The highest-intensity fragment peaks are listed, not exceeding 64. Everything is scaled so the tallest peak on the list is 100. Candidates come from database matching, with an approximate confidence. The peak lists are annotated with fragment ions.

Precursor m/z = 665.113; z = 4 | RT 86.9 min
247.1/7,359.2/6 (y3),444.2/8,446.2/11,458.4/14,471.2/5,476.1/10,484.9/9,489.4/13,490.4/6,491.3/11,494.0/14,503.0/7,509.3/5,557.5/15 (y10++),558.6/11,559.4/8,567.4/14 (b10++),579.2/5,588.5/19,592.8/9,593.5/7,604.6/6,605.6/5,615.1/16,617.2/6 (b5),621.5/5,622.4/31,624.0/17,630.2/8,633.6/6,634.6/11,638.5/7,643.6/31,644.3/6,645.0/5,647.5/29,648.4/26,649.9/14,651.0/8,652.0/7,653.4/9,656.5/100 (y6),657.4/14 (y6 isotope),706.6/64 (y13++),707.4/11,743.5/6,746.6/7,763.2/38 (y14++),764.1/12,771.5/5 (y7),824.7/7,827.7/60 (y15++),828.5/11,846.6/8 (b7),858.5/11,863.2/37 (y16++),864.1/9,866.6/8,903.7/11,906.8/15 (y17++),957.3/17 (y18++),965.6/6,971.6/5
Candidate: LYRALQTSAELVQAGERDPEAVIK
Chance of being right: 0.99
Modified residues: none; Formula: C116H193N33O38; Calculated mass: 2656.4184 Da; Matched intensity: 43%; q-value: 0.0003; Protein match: Pantothenate synthetase (panC, P52998); Protein's organism: Bacillus subtilis; Neutral mass: 2656.423 Da

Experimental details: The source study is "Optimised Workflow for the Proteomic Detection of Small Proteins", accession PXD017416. The biological source of the sample is Bacillus subtilis subsp. subtilis str. 168. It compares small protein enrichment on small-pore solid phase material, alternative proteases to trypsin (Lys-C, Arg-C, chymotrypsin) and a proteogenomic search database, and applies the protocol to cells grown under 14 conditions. Conditions of this sample: strain: 168 trp+; material: cells; extract: Lys-C digest; method: LTQ Orbitrap Elite, CID. Proteins were subjected to digestion with trypsin. Ions fragmented via CID. Fragments were measured at unit resolution, so match them within 0.5 m/z.